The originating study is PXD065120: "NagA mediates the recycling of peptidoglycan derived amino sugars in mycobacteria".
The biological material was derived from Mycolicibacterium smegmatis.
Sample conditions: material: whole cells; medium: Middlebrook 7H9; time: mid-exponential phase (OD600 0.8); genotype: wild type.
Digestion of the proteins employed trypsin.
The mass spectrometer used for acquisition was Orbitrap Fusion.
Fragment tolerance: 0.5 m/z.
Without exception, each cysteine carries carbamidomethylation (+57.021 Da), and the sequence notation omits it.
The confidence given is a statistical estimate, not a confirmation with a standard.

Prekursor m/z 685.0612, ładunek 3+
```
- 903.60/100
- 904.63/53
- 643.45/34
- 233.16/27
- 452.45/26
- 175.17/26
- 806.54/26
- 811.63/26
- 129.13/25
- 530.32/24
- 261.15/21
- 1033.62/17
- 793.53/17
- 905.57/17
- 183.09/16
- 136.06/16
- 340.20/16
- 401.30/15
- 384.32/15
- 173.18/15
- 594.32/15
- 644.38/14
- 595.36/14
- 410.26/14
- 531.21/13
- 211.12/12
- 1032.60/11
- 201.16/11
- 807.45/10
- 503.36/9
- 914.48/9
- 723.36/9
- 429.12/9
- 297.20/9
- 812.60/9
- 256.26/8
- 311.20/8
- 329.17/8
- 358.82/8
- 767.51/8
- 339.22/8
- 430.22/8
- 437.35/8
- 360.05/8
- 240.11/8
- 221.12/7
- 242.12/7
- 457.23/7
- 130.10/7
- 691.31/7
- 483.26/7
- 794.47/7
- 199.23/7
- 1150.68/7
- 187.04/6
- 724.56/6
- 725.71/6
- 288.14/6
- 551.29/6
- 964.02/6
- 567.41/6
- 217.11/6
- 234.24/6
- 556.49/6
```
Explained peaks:
y_1	175.17
y_2	288.14
y_3	401.30
y_3++	201.16
y_4	530.32
y_5	643.45
y_6	806.54
y_7	903.60
y_7++	452.45
y_8	1032.60
b_2	129.13
b_3	242.12
b_4	329.17
b_6	556.49
b_9	811.63
b_12	1150.68
y_3-NH3	384.32
b_4-H2O	311.20
b_5-H2O	410.26
b_9-H2O	793.53
immonium Y	136.06
y_5 M+1	644.38
y_6 M+1	807.45
b_9 M+1	812.60
y_7 M+1	904.63
Shortlist:
1. AGLSVKPGTPLEPYLEILR | 99%
Modifications: none
Calculated monoisotopic mass: 2052.1619 Da
Precursor error: -0.1 ppm
Intensity explained: 57%
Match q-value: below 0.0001
Protein: Ribulose-phosphate 3-epimerase (rpe, A0QWU4)
Protein positions: 110-128
Species: Mycolicibacterium smegmatis
Observed mass: 2052.162 Da
Order taken from the database: A1-G2, V5-K6, P7-T9, P10-L11